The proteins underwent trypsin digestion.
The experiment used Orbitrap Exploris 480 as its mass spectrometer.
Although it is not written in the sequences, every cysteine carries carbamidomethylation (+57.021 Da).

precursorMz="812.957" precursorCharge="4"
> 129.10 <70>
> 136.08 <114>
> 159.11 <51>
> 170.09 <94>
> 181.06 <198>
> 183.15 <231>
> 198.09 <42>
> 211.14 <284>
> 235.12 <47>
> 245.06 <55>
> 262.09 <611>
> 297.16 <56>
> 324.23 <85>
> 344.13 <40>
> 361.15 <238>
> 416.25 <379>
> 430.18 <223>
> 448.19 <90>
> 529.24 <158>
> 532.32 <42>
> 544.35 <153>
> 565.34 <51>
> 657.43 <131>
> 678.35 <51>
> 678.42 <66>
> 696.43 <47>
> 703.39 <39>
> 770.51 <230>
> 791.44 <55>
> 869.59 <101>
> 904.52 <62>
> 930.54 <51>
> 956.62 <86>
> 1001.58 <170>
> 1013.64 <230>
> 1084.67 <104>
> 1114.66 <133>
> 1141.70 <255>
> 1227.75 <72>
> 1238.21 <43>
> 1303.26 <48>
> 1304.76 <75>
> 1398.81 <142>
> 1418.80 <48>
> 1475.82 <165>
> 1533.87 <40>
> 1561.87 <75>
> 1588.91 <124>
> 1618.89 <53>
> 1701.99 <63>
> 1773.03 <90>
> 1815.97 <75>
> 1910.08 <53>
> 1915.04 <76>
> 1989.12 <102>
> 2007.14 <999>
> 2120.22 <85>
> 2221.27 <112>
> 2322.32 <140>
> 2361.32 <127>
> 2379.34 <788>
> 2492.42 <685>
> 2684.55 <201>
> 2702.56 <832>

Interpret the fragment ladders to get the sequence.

Precursor at m/z 812.957 and 4+, hence neutral mass 3247.799 Da.

y series, C-terminal residue first, counted from water plus a proton (19.018):
y ion 416.25: +397.23 = an open gap
y ion 544.35: +128.10 = K
y ion 657.43: +113.08 = L/I
y ion 770.51: +113.08 = L/I
y ion 869.59: +99.08 = V
y ion 956.62: +87.03 = S
y ion 1013.64: +57.02 = G
y ion 1084.67: +71.03 = A
y ion 1141.70: +57.03 = G
y ion 1304.76: +163.06 = Y
y ion 1418.80: +114.04 = N
y ion 1475.82: +57.02 = G
y ion 1588.91: +113.09 = L/I
y ion 1701.99: +113.08 = L/I
y ion 1773.03: +71.04 = A
y ion 1910.08: +137.05 = H
y ion 2007.14: +97.06 = P
y ion 2120.22: +113.08 = L/I
y ion 2221.27: +101.05 = T
y ion 2322.32: +101.05 = T
y ion 2379.34: +57.02 = G
y ion 2492.42: +113.08 = L/I
y ion 2702.56: +210.14 = possibly L/I + P (order not shown)
From: last y ion; to: whole peptide (MH+); difference: 546.25 = an open gap

In the b series, reading runs from the N-terminus and begins at a proton (1.007):
b2 262.09: +261.08 = possibly C(+57.02) + T, or M(+15.99) + N (order not shown)
b3 361.15: +99.06 = V
b4 448.19: +87.04 = S

From b 448.19, y 2702.56 and the neutral mass: 99.06 = V

Sequence with mass gaps: [gap 261.08]VSV[gap 210.14]LGTTLPHALLGNYGAGSVLLK[gap 397.23]. L stands for leucine or isoleucine, which have the same mass.

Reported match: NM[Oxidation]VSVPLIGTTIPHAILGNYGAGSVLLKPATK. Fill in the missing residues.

Gap 261.08 -> NM[Oxidation] (261.078)
Gap 210.14 -> PL (210.137)
Gap 397.23 -> PATK (397.233)
Whole peptide: calculated 3247.800 Da, measured 3247.799.

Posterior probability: 0.99
Peak annotations: [(129.10, "y1-H2O"), (136.08, "immonium Y"), (183.15, "int. PL-CO"), (198.09, "b2-CH4SO"), (211.14, "int. PL"), (235.12, "int. PH"), (245.06, "b2-NH3"), (262.09, "b2"), (297.16, "b3-CH4SO"), (324.23, "int. PLI"), (344.13, "b3-NH3"), (361.15, "b3"), (416.25, "y4"), (430.18, "b4-H2O"), (448.19, "b4"), (529.24, "b5-H2O"), (532.32, "int. PHAIL"), (544.35, "y5"), (657.43, "y6"), (770.51, "y7"), (869.59, "y8"), (956.62, "y9"), (1013.64, "y10"), (1084.67, "y11"), (1141.70, "y12"), (1238.21, "y25-NH3²⁺"), (1303.26, "y26²⁺"), (1304.76, "y13"), (1418.80, "y14"), (1475.82, "y15"), (1588.91, "y16"), (1701.99, "y17"), (1773.03, "y18"), (1910.08, "y19"), (1989.12, "y20-H2O"), (2007.14, "y20"), (2120.22, "y21"), (2221.27, "y22"), (2322.32, "y23"), (2361.32, "y24-H2O"), (2379.34, "y24"), (2492.42, "y25"), (2684.55, "y27-H2O"), (2702.56, "y27")]